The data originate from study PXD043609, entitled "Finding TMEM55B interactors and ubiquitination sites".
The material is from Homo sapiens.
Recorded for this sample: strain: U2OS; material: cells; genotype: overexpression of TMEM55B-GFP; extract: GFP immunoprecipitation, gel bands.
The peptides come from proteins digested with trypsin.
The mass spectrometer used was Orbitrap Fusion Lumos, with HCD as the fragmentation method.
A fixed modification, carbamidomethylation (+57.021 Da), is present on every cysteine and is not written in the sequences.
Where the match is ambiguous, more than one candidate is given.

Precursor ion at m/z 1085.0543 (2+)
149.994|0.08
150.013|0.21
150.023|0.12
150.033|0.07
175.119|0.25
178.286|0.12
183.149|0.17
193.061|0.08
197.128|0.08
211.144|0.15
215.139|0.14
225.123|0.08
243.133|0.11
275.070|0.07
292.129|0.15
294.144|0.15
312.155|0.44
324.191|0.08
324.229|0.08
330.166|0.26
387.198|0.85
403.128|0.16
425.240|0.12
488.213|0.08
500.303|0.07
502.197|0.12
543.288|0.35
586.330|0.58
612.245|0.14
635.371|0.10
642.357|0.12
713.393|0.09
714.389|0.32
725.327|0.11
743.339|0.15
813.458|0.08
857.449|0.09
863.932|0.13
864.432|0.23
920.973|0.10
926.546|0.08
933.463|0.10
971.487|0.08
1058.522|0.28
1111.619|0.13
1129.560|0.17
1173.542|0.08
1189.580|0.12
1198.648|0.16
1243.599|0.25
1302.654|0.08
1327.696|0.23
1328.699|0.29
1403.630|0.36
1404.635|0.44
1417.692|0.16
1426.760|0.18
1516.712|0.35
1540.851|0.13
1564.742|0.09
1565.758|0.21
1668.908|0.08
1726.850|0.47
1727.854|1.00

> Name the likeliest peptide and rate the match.
EISLPILCNASNGSAVGVPDR, probability 99%

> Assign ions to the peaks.
387.198 y3+, 1726.850 y17+, 312.155 b3-H2O+, 1404.635 y14+ 13C, 1403.630 y14+, 1516.712 y15+, 543.288 y5+, 1058.522 y11+, 330.166 b3+, 175.119 y1+, 1243.599 y13+, 864.432 y17++ 13C, 183.149 LP-CO internal, 1129.560 y12+, 211.144 LP internal, 215.139 a2+, 863.932 y17++, 642.357 y6+, 425.240 b4-H2O+, 243.133 b2+, 635.371 b6-H2O+, 857.449 y9+, 713.393 y7+, 324.229 LPI internal, 197.128 VP internal, 225.123 b2-H2O+, 971.487 y10+

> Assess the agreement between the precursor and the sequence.
The computed m/z is 1085.0521; the error is therefore +2.1 ppm.

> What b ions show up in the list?
b2 and b3.

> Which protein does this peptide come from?
SH3 and PX domain-containing protein 2A (SH3PXD2A, Q5TCZ1), residues 377 to 397.